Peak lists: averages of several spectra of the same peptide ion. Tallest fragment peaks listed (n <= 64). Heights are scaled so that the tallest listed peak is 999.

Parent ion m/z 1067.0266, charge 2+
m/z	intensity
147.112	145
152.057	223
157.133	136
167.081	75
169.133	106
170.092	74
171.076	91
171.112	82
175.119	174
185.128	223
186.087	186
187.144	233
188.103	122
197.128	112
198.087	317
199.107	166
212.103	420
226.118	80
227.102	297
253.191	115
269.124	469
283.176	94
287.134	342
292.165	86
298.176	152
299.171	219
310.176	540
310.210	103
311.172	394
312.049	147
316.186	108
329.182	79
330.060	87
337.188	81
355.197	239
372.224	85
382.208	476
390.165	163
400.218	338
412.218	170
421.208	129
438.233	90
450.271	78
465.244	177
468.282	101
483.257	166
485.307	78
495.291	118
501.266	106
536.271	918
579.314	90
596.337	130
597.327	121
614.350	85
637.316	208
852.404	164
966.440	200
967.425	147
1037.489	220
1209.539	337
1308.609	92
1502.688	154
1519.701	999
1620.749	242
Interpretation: IANTLTPNVGDANSQTPEYK, probability 0.99
Formula: C91H145N25O34
Protein match: Formate dehydrogenase, nitrate-inducible, major subunit (fdnG, P24183)
Protein positions: 987-1006
Protein's organism: Escherichia coli
What each peak is: 147.112 is y1 +K; 310.176 is y2 +Y; 536.271 is y4 +PE; 637.316 is y5 +T; 852.404 is y7 +SQ; 1037.489 is y9 +AN; 1209.539 is y11 +GD; 1308.609 is y12 +V; 1519.701 is y14 +PN; 1620.749 is y15 +T; 185.128 is b2 +IA; 299.171 is b3 +N; 400.218 is b4 +T; 614.350 is b6 +LT; 292.165 is y2-H2O; 421.208 is y3-H2O; 1502.688 is y14-NH3; 382.208 is b4-H2O; 495.291 is b5-H2O; 596.337 is b6-H2O; 597.327 is b6-NH3; 157.133 is a2; 372.224 is a4; 171.112 is int. TP-CO; 186.087 is int. AN; 199.107 is int. TP; 212.103 is int. PN; 227.102 is int. PE; 269.124 is int. ANT-H2O; 287.134 is int. ANT; 298.176 is int. TLT-H2O; 311.172 is int. PNV; 316.186 is int. TLT; 329.182 is int. NTL; 390.165 is int. PEY; 412.218 is int. TPNV

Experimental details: The analysed material came from Escherichia coli. Fragmentation was done with HCD.